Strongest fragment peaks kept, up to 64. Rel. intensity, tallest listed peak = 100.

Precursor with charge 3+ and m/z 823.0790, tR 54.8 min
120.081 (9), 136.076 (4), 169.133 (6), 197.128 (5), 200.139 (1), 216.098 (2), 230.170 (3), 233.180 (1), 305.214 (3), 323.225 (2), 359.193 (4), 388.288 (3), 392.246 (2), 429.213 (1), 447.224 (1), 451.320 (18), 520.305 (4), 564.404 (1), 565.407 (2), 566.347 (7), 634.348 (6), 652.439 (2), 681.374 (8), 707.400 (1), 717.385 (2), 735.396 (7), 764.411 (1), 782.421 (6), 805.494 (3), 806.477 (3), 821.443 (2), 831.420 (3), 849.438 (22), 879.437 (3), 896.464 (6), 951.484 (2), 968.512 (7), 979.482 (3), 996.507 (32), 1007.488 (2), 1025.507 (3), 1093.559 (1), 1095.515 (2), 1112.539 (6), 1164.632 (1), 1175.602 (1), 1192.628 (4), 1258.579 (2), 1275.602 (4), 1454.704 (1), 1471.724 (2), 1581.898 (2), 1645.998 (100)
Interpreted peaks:
451.32	y1 +K[+304.2071]
566.35	y2 +D
681.37	y3 +D
782.42	y4 +T
896.46	y5 +N
1025.51	y6 +E
1112.54	y7 +S
1275.60	y8 +Y
1471.72	y10 +PV
392.25	b1 +[+304.2071]-S
520.31	b2 +Q
634.35	b3 +N
735.40	b4 +T
849.44	b5 +N
996.51	b6 +F
1093.56	b7 +P
1192.63	b8 +V
764.41	y4-H2O
879.44	y5-NH3
1007.49	y6-H2O
1095.52	y7-NH3
1258.58	y8-NH3
1454.70	y10-NH3
717.39	b4-H2O
831.42	b5-H2O
979.48	b6-NH3
1175.60	b8-NH3
707.40	a4
821.44	a5
968.51	a6
1164.63	a8
169.13	int. PV-CO
197.13	int. PV
216.10	int. NT
447.22	int. PVYS
120.08	imm F
136.08	imm Y
305.21	cleaved tag
Potential peptides:
  [+304.2071]-SQNTNFPVYSENTDDK[+304.2071] (0.99)
Modified residues: a TMTpro tag on the N-terminus and a TMTpro tag on K16
Precursor error: -0.3 ppm
Taxon: Rattus norvegicus
Observed mass: 2466.215 Da
Residues whose order the peaks leave open: none

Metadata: Biological source: Rattus norvegicus. Experimental condition: material: hippocampus; time: young adult (8 weeks old at start); tmt mix: ethanol gavage and water gavage rats; fraction: 19. Digestion: trypsin. Recorded on Q Exactive HF.